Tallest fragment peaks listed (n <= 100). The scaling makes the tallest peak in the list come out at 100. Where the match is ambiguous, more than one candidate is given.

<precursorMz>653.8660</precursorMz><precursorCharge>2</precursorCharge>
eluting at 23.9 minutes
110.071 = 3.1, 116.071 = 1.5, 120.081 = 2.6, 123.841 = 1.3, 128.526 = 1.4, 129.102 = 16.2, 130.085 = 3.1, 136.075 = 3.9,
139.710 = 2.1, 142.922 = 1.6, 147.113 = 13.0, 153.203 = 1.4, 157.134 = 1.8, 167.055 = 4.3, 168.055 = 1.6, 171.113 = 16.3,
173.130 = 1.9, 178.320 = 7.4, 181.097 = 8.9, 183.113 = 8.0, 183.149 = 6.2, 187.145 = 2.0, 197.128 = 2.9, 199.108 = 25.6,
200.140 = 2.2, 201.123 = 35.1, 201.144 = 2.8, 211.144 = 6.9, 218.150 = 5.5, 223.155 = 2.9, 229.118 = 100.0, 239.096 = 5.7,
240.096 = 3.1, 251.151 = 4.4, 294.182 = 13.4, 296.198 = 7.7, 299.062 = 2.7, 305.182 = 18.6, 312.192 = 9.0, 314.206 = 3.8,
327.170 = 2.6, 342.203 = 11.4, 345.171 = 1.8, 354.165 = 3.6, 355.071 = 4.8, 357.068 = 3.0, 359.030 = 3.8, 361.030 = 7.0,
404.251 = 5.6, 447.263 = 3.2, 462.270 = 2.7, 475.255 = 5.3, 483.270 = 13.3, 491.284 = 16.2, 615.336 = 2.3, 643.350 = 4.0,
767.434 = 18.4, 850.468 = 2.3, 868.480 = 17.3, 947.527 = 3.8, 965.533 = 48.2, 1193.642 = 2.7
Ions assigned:
mz,ion
147.113,y1
218.150,y2
305.182,y3
404.251,y4
491.284,y5
767.434,y7
868.480,y8
965.533,y9
483.270,y9++
1193.642,y11
229.118,b2
342.203,b3
129.102,y1-H2O
130.085,y1-NH3
200.140,y2-H2O
850.468,y8-H2O
947.527,y9-H2O
201.123,a2
314.206,a3
171.113,int PT-CO
181.097,int PT-H2O
183.149,int LP-CO
199.108,int PT
211.144,int LP
294.182,int LPT-H2O
312.192,int LPT
475.255,int PTLY
136.075,imm Y
Possible peptides:
1) LDLPTLYSVSAK | 99%
PTMs: none
Chemical formula: C60H99N13O19
Share of listed intensity explained: 79%
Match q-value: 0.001
Order not shown by the fragments: L6-Y7

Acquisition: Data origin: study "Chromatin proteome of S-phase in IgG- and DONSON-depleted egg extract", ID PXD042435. The sample was sourced from Xenopus laevis. Conditions of this sample: material: egg extract replicating chromatin; fraction: band 04. Digestion was done with trypsin. Measurements were performed with Orbitrap Fusion Lumos as the instrument.